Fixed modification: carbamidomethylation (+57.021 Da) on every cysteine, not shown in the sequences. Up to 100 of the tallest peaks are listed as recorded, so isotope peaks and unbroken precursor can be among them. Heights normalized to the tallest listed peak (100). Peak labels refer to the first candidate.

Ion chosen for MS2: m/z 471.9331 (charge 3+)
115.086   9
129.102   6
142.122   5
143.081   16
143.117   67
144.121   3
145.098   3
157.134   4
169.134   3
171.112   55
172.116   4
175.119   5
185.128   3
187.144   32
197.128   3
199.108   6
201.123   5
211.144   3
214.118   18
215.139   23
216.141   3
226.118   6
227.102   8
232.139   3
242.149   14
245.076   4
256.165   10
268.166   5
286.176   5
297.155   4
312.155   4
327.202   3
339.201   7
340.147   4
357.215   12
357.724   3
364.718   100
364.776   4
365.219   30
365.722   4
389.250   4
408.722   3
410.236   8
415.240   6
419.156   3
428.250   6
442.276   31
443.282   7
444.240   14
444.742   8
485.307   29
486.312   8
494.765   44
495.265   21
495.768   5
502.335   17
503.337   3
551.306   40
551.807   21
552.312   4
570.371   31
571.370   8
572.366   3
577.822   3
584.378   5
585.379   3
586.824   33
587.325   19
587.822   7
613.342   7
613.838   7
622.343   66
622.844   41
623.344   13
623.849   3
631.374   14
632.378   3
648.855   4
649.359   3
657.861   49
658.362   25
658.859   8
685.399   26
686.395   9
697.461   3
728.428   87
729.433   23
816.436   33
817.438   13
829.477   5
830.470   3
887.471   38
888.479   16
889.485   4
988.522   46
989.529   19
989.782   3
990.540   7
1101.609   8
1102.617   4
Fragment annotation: 115.09 internal AA-CO, 143.08 internal AA, 143.12 a2, 144.12 a2 isotope, 157.13 internal AL-CO, 171.11 b2, 172.12 b2 isotope, 175.12 y1, 185.13 internal AL, 211.14 internal PL, 214.12 internal AAA, 232.14 y2, 242.15 b3, 256.17 internal AAL, 268.17 internal PLG, 286.18 internal ALT, 327.20 internal AAAL, 357.22 internal AALT, 408.72 y7^2+, 419.16 internal TAMD, 442.28 y4, 443.28 y4 isotope, 444.24 y8^2+, 444.74 y8^2+ isotope, 494.77 y9^2+, 495.27 y9^2+ isotope, 495.77 y9^2+ 2nd isotope, 551.31 y10^2+, 551.81 y10^2+ isotope, 552.31 y10^2+ 2nd isotope, 570.37 y5, 571.37 y5 isotope, 577.82 y11-H2O^2+, 586.82 y11^2+, 587.33 y11^2+ isotope, 587.82 y11^2+ 2nd isotope, 613.34 y12-H2O^2+, 613.84 y12-H2O^2+ isotope, 622.34 y12^2+, 622.84 y12^2+ isotope, 623.34 y12^2+ 2nd isotope, 623.85 y12^2+ 3rd isotope, 648.86 y13-H2O^2+, 649.36 y13-H2O^2+ isotope, 657.86 y13^2+, 658.36 y13^2+ isotope, 658.86 y13^2+ 2nd isotope, 685.40 y6, 816.44 y7, 817.44 y7 isotope, 887.47 y8, 888.48 y8 isotope, 889.49 y8 2nd isotope, 988.52 y9, 989.53 y9 isotope, 990.54 y9 2nd isotope, 1101.61 y10, 1102.62 y10 isotope
Sequence: VAAALTAMDKPLGR
Probability: 99%
Molecular formula: C61H108N18O18S
Share of listed intensity explained: 66%
Bond coverage: 12 of 13
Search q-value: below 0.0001
Protein: Thymidine phosphorylase (TYMP, P19971)
Location: 266-279
Species: Homo sapiens
Stretches of unproven order: P11-L12
Another precursor seems to contribute: ITPELLTR [z=2] - 215.14 b2, 389.25 y3, 502.34 y4, 631.37 y5, 728.43 y6, 829.48 y7

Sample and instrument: The sample originates from Homo sapiens. The sample: material: colon biopsy tissue; clinical group: severe ulcerative colitis; treatment: none (no infliximab history). Digestion: trypsin. Which instrument and fragmentation? Orbitrap Exploris 480 and HCD.